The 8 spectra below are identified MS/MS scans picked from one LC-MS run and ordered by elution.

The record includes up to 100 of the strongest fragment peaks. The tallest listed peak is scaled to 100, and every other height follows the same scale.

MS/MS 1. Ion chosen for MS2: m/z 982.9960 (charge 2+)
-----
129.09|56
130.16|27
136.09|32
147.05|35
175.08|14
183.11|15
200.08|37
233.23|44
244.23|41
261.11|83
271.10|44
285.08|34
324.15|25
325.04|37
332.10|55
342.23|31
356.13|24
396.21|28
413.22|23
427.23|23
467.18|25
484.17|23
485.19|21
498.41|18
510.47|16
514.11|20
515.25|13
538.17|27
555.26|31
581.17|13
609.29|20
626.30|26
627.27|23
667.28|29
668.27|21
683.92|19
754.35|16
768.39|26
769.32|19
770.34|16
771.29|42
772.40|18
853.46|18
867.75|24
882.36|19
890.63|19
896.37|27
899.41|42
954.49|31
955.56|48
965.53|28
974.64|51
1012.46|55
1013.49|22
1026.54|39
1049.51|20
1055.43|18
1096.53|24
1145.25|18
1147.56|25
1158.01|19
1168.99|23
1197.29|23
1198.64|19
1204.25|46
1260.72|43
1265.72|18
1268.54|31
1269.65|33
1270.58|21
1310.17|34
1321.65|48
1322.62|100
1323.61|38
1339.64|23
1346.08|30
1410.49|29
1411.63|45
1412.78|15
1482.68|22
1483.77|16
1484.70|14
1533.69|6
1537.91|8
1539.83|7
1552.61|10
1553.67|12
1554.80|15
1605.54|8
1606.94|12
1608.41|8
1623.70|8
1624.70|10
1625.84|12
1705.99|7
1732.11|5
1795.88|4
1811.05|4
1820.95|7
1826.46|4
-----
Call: QAAAAAAAAATAAWTGTNFTK, probability 99%
Modifications: none
Explained intensity: 28%
Bonds covered: 12 of 20
Order not fixed by the main ion series: Q1-A2, A10-T11, W14-T15, G16-T20
Peak assignments: 129.09 (y1-H2O); 271.10 (b3); 325.04 (b4-NH3); 200.08 (b2); 147.05 (y1); 1268.54 (y12); 954.49 (y8); 342.23 (b4); 555.26 (b7); 667.28 (y6); 1410.49 (y14); 396.21 (b5-NH3); 538.17 (b7-NH3); 768.39 (y7 or b10); 626.30 (b8); 324.15 (b4-H2O); 467.18 (b6-NH3); 1096.53 (y10); 1339.64 (y13); 484.17 (b6); 413.22 (b5); 609.29 (b8-NH3); 183.11 (b2-NH3); 1553.67 (b18-NH3); 1552.61 (y16 or b18-H2O); 1623.70 (y17); 1605.54 (y17-H2O)

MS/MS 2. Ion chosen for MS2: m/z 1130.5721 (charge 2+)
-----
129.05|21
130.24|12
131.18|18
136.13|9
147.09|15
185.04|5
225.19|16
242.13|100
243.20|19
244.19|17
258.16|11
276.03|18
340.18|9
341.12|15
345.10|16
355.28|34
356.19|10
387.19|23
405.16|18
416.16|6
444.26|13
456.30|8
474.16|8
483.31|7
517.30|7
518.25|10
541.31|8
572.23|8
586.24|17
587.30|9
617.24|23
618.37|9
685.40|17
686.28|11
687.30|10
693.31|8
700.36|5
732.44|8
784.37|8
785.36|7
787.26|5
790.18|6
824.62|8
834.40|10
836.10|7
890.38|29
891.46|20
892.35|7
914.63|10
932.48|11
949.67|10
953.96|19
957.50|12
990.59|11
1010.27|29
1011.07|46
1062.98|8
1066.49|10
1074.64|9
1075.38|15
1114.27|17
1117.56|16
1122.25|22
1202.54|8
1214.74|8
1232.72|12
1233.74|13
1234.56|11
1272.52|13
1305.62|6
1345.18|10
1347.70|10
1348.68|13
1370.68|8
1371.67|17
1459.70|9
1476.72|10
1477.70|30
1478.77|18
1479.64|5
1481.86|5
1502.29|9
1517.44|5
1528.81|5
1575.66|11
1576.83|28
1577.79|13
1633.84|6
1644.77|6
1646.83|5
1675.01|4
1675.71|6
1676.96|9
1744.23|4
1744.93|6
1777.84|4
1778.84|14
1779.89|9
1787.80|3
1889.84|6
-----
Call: LQIQCVVEDDKVGTDVLEEK, probability 99%
Modifications: none
Explained intensity: 38%
Bonds covered: 16 of 19
Order not fixed by the main ion series: L1-Q2, K11-V12, G13-T14
Peak assignments: 242.13 (b2); 355.28 (b3); 890.38 (y8); 617.24 (y5); 387.19 (y3-H2O); 129.05 (y1-H2O); 891.46 (y8 isotope); 276.03 (y2); 405.16 (y3); 586.24 (b5); 685.40 (b6); 225.19 (b2-NH3); 1117.56 (y10); 147.09 (y1); 1232.72 (y11); 258.16 (y2-H2O); 1575.66 (y14); 1347.70 (y12); 518.25 (y4); 356.19 (b3 isotope); 1476.72 (y13); 618.37 (y5 isotope); 784.37 (b7); 1370.68 (b12); 732.44 (y6); 483.31 (b4); 1528.81 (b14); 1777.84 (y16)

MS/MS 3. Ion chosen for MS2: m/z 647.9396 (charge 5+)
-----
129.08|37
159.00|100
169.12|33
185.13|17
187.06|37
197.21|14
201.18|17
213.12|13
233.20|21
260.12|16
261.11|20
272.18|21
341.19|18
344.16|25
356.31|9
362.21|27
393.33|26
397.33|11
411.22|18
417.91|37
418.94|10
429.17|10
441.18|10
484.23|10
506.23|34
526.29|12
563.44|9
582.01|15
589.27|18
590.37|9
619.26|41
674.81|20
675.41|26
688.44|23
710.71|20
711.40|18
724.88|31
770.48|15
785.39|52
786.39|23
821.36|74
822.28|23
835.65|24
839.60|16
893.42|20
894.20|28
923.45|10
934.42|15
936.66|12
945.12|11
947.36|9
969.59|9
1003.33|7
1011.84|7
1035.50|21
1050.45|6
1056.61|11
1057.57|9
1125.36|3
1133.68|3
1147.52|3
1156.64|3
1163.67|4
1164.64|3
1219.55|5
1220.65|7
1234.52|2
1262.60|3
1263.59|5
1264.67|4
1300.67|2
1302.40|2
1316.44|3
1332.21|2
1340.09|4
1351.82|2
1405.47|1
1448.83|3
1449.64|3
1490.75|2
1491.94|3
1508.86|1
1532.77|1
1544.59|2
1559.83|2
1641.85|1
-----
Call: SVVLMSHLGRPDGVPMPDKYSLAPVAEELK, probability 90%
Modifications: none
Explained intensity: 38%
Bonds covered: 14 of 29
Order not fixed by the main ion series: V3-G9, R10-G13, P15-M16, P17-D18, L22-A23, A26-E28, L29-K30
Peak assignments: 159.00 (a2); 785.39 (y7); 187.06 (b2); 129.08 (y1-H2O); 169.12 (b2-H2O); 724.88 (b14++); 393.33 (y7++); 675.41 (b13++); 688.44 (y6); 786.39 (y7 isotope); 589.27 (y5); 260.12 (y2); 1056.61 (y10); 945.12 (b18++); 1057.57 (y10 isotope); 590.37 (y5 isotope); 969.59 (y9); 1050.45 (y29+++); 1219.55 (y11); 1147.52 (y21-H2O++); 1156.64 (y21++); 1449.64 (b14 isotope); 1448.83 (b14); 1559.83 (y14)

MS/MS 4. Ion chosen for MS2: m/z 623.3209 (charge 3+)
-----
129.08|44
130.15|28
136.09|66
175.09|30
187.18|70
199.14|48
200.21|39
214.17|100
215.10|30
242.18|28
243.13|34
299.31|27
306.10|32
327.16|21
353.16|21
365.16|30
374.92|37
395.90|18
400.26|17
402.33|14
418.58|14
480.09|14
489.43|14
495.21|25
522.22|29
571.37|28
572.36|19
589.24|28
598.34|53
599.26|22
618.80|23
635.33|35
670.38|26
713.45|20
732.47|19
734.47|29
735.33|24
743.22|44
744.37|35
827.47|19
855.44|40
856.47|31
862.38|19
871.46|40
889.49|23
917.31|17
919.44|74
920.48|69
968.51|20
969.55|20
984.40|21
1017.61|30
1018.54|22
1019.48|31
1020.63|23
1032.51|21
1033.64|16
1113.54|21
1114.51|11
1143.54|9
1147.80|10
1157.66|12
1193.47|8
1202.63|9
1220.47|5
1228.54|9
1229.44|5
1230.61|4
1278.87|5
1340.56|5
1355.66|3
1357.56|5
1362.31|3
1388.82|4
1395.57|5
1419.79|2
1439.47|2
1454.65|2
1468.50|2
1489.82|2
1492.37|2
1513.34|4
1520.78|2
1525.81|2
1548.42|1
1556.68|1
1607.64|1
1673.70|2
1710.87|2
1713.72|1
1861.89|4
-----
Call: TIQGLEIELQSQYSMK, probability 99%
Modifications: none
Explained intensity: 22%
Bonds covered: 10 of 15
Order not fixed by the main ion series: T1-I2, E6-I7, S11-Q12, S14-K16
Peak assignments: 187.18 (a2); 136.09 (Imm-Y); 129.08 (y1-H2O); 743.22 (y6); 871.46 (y7); 365.16 (y3); 495.21 (b5-H2O); 984.40 (y8); 1113.54 (y9); 827.47 (y14++); 400.26 (b4); 1114.51 (y9 isotope); 1340.56 (b12); 1355.66 (y11); 1525.81 (y13)

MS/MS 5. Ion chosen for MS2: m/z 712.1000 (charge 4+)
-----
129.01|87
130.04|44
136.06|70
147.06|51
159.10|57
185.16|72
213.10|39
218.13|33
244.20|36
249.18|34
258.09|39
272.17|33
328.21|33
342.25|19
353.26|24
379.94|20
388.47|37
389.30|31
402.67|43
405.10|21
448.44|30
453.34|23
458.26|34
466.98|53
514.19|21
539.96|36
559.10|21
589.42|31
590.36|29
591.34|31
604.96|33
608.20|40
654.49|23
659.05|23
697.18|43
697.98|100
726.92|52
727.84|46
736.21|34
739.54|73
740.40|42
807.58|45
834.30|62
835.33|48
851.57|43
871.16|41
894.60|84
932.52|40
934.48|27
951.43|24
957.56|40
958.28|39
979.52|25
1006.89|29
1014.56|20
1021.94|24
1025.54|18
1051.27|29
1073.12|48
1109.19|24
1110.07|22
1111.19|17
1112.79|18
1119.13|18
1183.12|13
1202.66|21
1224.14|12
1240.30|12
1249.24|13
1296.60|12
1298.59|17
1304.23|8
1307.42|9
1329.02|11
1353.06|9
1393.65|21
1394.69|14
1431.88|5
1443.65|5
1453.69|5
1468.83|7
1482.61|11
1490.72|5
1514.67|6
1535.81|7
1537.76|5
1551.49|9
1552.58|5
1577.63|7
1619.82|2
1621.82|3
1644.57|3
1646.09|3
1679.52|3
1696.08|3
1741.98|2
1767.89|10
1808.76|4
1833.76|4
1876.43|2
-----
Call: QRHEGPVQFEEDPFGLDKFLEEAK, probability 98%
Modifications: none
Explained intensity: 27%
Bonds covered: 12 of 23
Order not fixed by the main ion series: Q1-G5, F9-E10, E11-D12, F14-L16, D17-K18, L20-E22
Peak assignments: 129.01 (y1-H2O); 466.98 (b8++); 726.92 (b12++); 147.06 (y1); 697.18 (y12++); 402.67 (b7++); 608.20 (b5); 957.56 (y16++); 932.52 (b8); 736.21 (y6); 218.13 (y2); 604.96 (b10++); 589.42 (y5); 979.52 (y8); 353.26 (b6++); 1021.94 (y17++); 1393.65 (y12); 405.10 (b3-NH3); 1394.69 (y12 isotope); 1296.60 (y11); 1490.72 (y13-H2O); 1619.82 (y14-H2O)

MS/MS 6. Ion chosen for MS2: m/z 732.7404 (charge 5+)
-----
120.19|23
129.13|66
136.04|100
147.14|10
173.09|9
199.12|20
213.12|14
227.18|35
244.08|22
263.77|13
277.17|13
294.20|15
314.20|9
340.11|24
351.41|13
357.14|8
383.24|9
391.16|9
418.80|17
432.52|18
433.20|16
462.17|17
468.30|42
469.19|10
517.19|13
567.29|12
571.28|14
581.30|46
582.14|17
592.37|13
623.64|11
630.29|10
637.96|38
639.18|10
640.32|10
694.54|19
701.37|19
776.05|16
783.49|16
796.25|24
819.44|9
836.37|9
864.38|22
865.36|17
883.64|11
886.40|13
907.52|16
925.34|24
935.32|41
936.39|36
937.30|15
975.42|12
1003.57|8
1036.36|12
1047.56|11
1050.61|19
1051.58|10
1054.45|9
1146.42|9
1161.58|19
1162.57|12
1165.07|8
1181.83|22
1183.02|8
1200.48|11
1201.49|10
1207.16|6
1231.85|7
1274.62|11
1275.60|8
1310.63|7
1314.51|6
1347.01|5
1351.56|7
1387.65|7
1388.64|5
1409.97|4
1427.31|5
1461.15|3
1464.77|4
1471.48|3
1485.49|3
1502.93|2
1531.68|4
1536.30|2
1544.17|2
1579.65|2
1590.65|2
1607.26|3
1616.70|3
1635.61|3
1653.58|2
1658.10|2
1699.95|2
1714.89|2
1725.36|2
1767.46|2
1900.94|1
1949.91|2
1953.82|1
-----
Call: RHPYFYAPELLYYANKYNGVFQECCQAEDK, probability 99%
Modifications: none
Explained intensity: 53%
Bonds covered: 15 of 29
Order not fixed by the main ion series: R1-H2, P3-F5, Y13-V20, F21-Q22, C24-Q26, A27-E28
Peak assignments: 136.04 (Imm-Y); 129.13 (a1); 581.30 (b9++); 468.30 (b7++); 935.32 (b7); 637.96 (b10++); 925.34 (y8); 796.25 (y7); 120.19 (Imm-F); 864.38 (b6); 244.08 (y2-H2O); 1161.58 (b9); 701.37 (b5); 694.54 (b11++); 462.17 (y4); 433.20 (b6++); 776.05 (b12++); 294.20 (b2); 351.41 (b5++); 517.19 (b8++); 1162.57 (b9 isotope); 1036.36 (y9-NH3 or y26+++); 1274.62 (b10); 1200.48 (y10); 147.14 (y1); 1201.49 (y10 isotope); 391.16 (y3 or b3); 836.37 (a6); 1275.60 (b10 isotope); 1387.65 (b11); 1314.51 (y22++); 1388.64 (b11 isotope); 1616.70 (y14-NH3); 1699.95 (b28++); 1590.65 (b26-H2O++)

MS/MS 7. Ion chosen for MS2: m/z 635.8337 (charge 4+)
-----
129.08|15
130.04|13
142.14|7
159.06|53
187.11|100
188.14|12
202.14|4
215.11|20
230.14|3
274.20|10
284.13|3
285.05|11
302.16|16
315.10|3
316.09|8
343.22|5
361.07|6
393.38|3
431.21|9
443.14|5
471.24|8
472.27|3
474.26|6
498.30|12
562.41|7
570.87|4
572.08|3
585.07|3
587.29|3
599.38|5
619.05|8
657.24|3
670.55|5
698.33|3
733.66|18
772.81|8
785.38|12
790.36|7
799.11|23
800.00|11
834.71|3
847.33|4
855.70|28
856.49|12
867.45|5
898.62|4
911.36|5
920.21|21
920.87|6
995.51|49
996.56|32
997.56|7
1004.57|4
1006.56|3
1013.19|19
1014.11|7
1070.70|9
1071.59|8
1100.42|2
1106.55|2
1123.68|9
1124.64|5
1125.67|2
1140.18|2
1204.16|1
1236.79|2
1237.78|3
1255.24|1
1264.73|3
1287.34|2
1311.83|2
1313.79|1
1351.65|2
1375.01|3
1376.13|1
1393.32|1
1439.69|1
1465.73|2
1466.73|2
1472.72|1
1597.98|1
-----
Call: TIWDWELMNDIKPIWQRPAK, probability 99%
Modifications: none
Explained intensity: 65%
Bonds covered: 16 of 19
Order not fixed by the main ion series: T1-I2, P18-K20
Peak assignments: 187.11 (a2); 159.06 (Imm-W); 995.51 (y8); 996.56 (y8 isotope); 855.70 (y14++); 799.11 (y13++); 920.21 (y15++); 215.11 (b2); 1013.19 (y16++); 733.66 (y12++); 129.08 (y1-H2O); 785.38 (y6); 498.30 (y8++ or b4-H2O); 1123.68 (y9); 1070.70 (y17++); 471.24 (y4); 619.05 (y10++); 562.41 (y9++); 599.38 (y5); 1124.64 (y9 isotope); 898.62 (y7); 315.10 (y3); 472.27 (y4 isotope); 393.38 (y6++); 1236.79 (y10); 1465.73 (y12); 1351.65 (y11); 1466.73 (y12 isotope)

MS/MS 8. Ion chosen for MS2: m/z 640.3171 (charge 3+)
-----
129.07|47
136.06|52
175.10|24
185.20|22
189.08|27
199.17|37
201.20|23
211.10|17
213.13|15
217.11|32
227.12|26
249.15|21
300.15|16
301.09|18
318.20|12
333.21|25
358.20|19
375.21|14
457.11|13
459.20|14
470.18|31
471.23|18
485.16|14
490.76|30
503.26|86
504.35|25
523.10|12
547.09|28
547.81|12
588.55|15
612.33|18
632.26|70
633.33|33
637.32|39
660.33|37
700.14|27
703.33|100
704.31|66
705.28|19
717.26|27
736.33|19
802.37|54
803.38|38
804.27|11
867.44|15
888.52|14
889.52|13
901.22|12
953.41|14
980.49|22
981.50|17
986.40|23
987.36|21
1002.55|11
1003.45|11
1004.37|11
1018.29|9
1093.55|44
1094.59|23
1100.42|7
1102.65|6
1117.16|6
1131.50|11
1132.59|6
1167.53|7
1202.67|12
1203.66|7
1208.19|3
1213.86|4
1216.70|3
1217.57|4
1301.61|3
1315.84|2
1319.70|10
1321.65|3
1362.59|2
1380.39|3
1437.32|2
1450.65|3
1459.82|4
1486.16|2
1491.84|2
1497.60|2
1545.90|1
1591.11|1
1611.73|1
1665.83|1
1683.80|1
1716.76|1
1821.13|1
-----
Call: DTSGENIAESLVAEGLASR, probability 99%
Modifications: none
Explained intensity: 36%
Bonds covered: 11 of 18
Order not fixed by the main ion series: D1-T2, S3-N6, S10-L11, G15-L16, A17-S18
Peak assignments: 703.33 (y7); 503.26 (y5); 632.26 (y6); 802.37 (y8); 633.33 (y6 isotope); 217.11 (b2); 189.08 (a2); 717.26 (b7); 504.35 (y5 isotope); 333.21 (y3); 175.10 (y1); 986.40 (b10-H2O); 459.20 (b9++); 485.16 (y5-H2O); 1202.67 (y12); 1002.55 (y10); 1131.50 (y11); 1203.66 (y12 isotope); 1100.42 (b11-NH3); 1132.59 (y11 isotope); 1216.70 (b12); 1315.84 (y13)

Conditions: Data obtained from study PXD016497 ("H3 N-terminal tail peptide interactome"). The sample analysed here came from Xenopus laevis. The study asks why the histone variant H3.3, and in particular its serine 31, is required for Xenopus gastrulation. Biotinylated H3.3 N-terminal tail peptides (wild type, S31A, phospho-mimic S31D) were used as baits in pull-downs from interphase or mitotic Xenopus egg extracts to identify proteins attracted or repelled by the S31 change. Sample details: material: egg extract; extract: biotinylated H3.3 N-terminal tail peptide pull-down, streptavidin beads. Digestion: trypsin. The spectra come from Orbitrap Fusion, and fragmentation was by HCD. Fragment tolerance: 0.5 m/z.